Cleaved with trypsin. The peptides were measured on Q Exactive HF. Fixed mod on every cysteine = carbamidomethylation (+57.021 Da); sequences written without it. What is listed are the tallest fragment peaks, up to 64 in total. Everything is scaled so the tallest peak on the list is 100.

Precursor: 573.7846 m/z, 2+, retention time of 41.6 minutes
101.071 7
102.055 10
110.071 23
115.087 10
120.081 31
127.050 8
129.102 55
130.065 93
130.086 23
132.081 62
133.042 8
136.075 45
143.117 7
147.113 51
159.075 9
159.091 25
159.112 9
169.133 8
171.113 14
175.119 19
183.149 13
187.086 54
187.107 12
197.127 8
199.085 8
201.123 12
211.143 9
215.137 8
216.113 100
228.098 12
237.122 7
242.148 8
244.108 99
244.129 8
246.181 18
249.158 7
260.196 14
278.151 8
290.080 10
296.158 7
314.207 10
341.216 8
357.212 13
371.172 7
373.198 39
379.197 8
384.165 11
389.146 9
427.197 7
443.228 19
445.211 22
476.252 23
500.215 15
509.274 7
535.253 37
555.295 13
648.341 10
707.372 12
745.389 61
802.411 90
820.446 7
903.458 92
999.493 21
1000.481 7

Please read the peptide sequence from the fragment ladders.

At charge 2+, a precursor m/z of 573.7846 gives a neutral mass of 1145.555 Da.

y ions: C-terminus first, starting mass water plus a proton (19.018):
y1 147.113: +128.095 = K
y2 246.181: +99.068 = V
y4 535.253: +289.072 = tentatively C(+57.02) + E, order unknown
y5 648.341: +113.088 = L/I
y6 745.389: +97.048 = P
y7 802.411: +57.022 = G
y8 903.458: +101.047 = T
From the final y ion to the whole peptide (MH+): 243.10 = tentatively D + K, or D + Q, or E + N, or G + W, order unknown

That gives (243.10 Da)TGPL(289.072 Da)VK; these steps do not settle the rest. Leu and Ile weigh the same, so both are written L.

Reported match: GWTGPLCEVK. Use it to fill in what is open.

243.10: GW, 243.101 by calculation
289.072: C(cam)E, 289.073 by calculation
Peptide mass: 1145.554 Da (calculated).

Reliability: high, 99%
Assigned peaks:
| m/z | ion |
|---|---|
| 102.055 | Imm-E |
| 129.102 | y1-H2O |
| 130.086 | y1-NH3 |
| 133.042 | Imm-C(cam) |
| 147.113 | y1 |
| 159.075 | internal TG |
| 159.091 | Imm-W |
| 183.149 | internal PL-CO |
| 211.143 | internal PL |
| 216.113 | a2 |
| 244.108 | b2 |
| 246.181 | y2 |
| 290.080 | internal CE |
| 357.212 | y3-H2O |
| 371.172 | internal PLC |
| 373.198 | y6++ |
| 384.165 | b4-H2O |
| 389.146 | internal CEV |
| 443.228 | y8-H2O++ |
| 500.215 | internal PLCE |
| 535.253 | y4 |
| 648.341 | y5 |
| 745.389 | y6 |
| 802.411 | y7 |
| 903.458 | y8 |